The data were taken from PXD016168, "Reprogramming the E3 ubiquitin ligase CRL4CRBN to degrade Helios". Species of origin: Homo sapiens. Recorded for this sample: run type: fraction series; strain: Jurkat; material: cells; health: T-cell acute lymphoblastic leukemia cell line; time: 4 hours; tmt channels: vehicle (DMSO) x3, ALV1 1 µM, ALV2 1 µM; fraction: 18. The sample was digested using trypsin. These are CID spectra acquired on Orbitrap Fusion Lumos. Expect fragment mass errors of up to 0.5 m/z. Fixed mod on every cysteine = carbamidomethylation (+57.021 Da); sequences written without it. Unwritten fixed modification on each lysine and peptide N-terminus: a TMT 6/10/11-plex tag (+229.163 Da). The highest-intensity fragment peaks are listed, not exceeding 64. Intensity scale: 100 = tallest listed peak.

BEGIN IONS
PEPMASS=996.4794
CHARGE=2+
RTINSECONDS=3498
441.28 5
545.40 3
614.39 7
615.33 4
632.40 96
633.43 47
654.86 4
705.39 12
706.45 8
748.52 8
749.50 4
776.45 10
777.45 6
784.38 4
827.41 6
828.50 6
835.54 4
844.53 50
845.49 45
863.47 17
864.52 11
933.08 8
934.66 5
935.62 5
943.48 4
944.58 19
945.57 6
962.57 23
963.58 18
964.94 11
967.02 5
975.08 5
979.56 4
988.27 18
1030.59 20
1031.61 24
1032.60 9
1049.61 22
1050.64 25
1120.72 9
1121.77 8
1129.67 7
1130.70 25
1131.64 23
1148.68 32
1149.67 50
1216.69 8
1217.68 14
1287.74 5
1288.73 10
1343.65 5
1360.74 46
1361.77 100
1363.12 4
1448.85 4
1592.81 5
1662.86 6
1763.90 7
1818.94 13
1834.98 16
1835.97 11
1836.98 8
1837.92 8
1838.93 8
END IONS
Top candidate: T(-18.01)DYNASVSVPDSSGPER
Match probability: 0.45
Also possible: TD(-18.01)YNASVSVPDSSGPER (0.40)
The doubt is over which residue is modified.
Protein: Heterogeneous nuclear ribonucleoprotein K (HNRNPK, P61978); Species: Homo sapiens; Observed mass: 1990.944 Da
Assigned peaks (first sequence): 441.28 y_4-NH3, 545.40 y_5, 614.39 y_6-H2O, 632.40 y_6, 633.43 y_6 isotope, 705.39 b_4, 748.52 a_5, 776.45 b_5, 777.45 b_5 isotope, 827.41 y_8-NH3, 835.54 a_6, 844.53 y_8, 863.47 b_6, 864.52 b_6 isotope, 934.66 a_7, 943.48 y_9, 944.58 b_7-H2O, 962.57 b_7, 963.58 b_7 isotope, 1030.59 y_10, 1031.61 b_8-H2O, 1049.61 b_8, 1120.72 a_9, 1129.67 y_11, 1130.70 b_9-H2O, 1148.68 b_9, 1216.69 y_12, 1217.68 a_10, 1287.74 y_13, 1343.65 b_11-NH3, 1360.74 b_11, 1662.86 y_16-NH3